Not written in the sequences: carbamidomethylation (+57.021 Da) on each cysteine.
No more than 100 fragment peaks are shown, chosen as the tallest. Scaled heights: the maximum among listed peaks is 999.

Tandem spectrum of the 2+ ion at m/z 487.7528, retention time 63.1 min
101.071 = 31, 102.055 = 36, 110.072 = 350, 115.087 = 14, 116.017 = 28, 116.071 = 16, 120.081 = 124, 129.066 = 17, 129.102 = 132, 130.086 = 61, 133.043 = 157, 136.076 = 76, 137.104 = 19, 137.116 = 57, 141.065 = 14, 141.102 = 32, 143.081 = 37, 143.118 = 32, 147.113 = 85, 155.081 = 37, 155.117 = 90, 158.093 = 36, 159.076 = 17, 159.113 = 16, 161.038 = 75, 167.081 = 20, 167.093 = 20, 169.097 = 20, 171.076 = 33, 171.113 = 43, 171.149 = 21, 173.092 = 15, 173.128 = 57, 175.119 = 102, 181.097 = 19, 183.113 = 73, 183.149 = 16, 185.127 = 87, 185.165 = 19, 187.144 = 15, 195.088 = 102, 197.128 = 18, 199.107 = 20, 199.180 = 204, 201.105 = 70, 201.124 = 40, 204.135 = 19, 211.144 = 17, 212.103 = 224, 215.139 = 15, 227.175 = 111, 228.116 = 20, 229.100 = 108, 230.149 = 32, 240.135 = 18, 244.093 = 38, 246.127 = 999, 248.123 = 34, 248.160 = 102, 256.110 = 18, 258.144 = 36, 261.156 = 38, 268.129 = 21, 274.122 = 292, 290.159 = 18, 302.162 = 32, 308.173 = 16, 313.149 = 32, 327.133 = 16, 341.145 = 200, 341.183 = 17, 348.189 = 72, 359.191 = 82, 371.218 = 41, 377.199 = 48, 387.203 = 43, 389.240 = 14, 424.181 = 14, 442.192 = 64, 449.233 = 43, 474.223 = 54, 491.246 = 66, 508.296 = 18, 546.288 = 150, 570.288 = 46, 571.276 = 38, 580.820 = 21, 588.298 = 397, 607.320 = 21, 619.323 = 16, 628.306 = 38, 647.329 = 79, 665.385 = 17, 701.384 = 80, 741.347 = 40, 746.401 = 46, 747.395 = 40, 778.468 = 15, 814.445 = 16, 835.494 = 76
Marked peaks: y4 2+ at 246.127, y5 at 588.298, b2 at 274.122, internal PNE at 341.145, a1 at 133.043, y1-H2O at 129.102, y2 at 248.160, y1 at 147.113, y3-H2O at 359.191, y6 at 701.384, y4 at 491.246, internal PNET at 442.192, y1-NH3 at 130.086, y4-NH3 at 474.223, y3 at 377.199, y5-H2O at 570.288, b3 at 387.203, y5-NH3 at 571.276, E immonium at 102.055, y2-H2O at 230.149, b2-H2O at 256.110
Likeliest peptide: CIIPNETK
Probability: 0.70
Also possible: CLIPNETK, 0.25
The I/L forms fit the peaks equally well.
Measured neutral mass: 973.491 Da

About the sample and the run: Source species: Homo sapiens. Sample details: material: breast tumour tissue (FFPE) spiked with super-SILAC mix. Cleavage enzyme: trypsin. The peptide ions were fragmented by HCD.